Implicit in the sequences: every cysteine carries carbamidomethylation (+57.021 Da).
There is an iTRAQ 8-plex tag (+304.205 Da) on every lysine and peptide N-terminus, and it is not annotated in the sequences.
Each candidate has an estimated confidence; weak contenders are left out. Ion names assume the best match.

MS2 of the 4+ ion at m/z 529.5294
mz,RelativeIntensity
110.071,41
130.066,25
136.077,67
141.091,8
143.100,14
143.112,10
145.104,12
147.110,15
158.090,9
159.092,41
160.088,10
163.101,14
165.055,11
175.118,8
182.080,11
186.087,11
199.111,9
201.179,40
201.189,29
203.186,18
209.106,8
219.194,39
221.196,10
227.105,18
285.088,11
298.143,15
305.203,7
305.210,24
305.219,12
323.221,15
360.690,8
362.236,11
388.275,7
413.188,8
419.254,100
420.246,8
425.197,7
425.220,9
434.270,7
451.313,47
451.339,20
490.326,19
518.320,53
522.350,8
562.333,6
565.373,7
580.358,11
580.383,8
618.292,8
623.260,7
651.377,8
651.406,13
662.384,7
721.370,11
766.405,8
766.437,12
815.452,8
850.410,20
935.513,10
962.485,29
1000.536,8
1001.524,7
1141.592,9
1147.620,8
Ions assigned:
451.313	y1
580.358	y2
651.406	y3
766.437	y4
419.254	b1
518.320	b2
815.452	b5
1000.536	b7
490.326	a2
136.077	Imm-Y
159.092	Imm-W
305.210	intact tag
Matches: {"NVPEANAYWDAEK": "99%"}
Modified residues: only the fixed ones; Theoretical neutral mass: 2114.0894 Da; Precursor mass error: -0.4 ppm; Explained intensity: 37%; Cleavages seen: 8 of 12; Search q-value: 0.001; Source protein: Acetyltransferase component of pyruvate dehydrogenase complex (Ahy_B09g098673, A0A444XRV9); Species: Arachis hypogaea; Order not shown by the fragments: P3-A5, N6-A7, Y8-W9

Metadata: Origin (species): Arachis hypogaea. The digesting enzyme was trypsin. Acquisition was done on TripleTOF 5600.